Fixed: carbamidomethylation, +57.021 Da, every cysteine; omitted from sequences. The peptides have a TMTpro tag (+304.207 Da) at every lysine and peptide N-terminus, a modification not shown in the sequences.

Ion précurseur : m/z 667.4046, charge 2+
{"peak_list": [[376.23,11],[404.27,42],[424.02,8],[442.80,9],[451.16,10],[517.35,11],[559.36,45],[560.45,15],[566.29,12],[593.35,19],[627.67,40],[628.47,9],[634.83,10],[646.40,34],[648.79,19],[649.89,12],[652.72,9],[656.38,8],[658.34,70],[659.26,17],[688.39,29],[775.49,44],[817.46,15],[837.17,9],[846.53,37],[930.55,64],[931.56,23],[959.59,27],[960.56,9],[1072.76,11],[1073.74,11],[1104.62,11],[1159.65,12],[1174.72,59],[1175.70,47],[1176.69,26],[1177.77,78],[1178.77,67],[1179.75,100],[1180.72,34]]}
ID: VLEEALLSR 99%
Mods: only the fixed ones
Molecular formula: C53[13C]7H105N13[15N]2O18
Calculated monoisotopic mass: 1332.7938 Da
Matched intensity: 44%
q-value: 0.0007
Protein: A-kinase anchor protein 1, mitochondrial (AKAP1, Q92667)
Position in protein: 214-222
Precursor neutral mass: 1332.795 Da
Peak identities: 658.34 is parent-H2O^2+; 930.55 is y8; 559.36 is y5; 775.49 is b4; 404.27 is b1; 846.53 is b5; 646.40 is b3; 688.39 is y6; 959.59 is b6; 931.56 is y8 M+1; 560.45 is y5 M+1; 817.46 is y7; 1159.65 is b8; 517.35 is b2; 376.23 is a1; 1072.76 is b7; 960.56 is b6 M+1

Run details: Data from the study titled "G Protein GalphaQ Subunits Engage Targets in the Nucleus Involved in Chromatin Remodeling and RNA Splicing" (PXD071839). The origin of the sample is Homo sapiens. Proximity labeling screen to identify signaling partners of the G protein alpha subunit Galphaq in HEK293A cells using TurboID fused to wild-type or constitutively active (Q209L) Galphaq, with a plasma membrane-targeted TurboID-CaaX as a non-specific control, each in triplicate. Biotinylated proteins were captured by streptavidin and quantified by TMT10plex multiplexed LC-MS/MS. The sample: strain: HEK293A; material: cells; extract: streptavidin pulldown of biotinylated proteins; multiplexed conditions: Galphaq(Q209L)-TurboID, Galphaq(wild type)-TurboID, TurboID-CaaX control. Digestion was done with trypsin. The instrument was Orbitrap Fusion, and the fragmentation method was CID. Fragments were measured at unit resolution, so match them within 0.5 m/z.